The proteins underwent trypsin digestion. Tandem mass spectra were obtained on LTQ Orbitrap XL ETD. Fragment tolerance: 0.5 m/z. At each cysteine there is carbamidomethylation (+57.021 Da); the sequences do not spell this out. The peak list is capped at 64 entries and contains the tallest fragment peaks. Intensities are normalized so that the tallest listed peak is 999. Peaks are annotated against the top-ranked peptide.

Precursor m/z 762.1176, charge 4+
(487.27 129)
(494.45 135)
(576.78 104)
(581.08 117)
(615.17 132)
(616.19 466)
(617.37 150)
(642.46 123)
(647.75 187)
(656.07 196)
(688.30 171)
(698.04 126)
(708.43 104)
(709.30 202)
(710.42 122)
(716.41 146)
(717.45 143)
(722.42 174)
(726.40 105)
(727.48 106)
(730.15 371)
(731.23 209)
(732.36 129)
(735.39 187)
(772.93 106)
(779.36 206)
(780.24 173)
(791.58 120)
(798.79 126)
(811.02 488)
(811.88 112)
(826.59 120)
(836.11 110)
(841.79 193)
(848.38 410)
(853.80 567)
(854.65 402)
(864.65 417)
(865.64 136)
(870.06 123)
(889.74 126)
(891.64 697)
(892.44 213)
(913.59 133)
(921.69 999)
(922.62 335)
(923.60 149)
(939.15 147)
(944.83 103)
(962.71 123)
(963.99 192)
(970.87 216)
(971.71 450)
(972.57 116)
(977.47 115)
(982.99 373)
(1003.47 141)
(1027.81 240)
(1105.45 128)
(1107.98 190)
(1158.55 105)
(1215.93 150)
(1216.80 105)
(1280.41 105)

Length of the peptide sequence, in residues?
It contains 27 residues.

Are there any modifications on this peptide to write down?
Yes. The peptide carries the following: oxidation on M25.

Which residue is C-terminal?
Lysine (K).

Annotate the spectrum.
921.69 -> y16^2 | 891.64 -> y23^3 | 853.80 -> y22^3 | 811.02 -> y21^3 or b22^3 | 616.19 -> y5 or b6 | 864.65 -> y15^2 | 982.99 -> y26^3 | 1027.81 -> y18^2 | 970.87 -> y17^2 | 779.36 -> y13^2 | 688.30 -> b13^2 | 1215.93 -> y21^2 or b22^2 | 487.27 -> b5 | 1105.45 -> b10 | 836.11 -> y14^2 | 1280.41 -> y22^2

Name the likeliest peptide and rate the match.
VGGCLEDTCLVNGIVLDKDFSHPQM[+15.9949]PK
Reliability: 99%
Alternative assignments: nothing close

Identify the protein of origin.
T-complex protein 1 subunit epsilon (TCDM_04420, V5DHJ5), residues 211 to 237.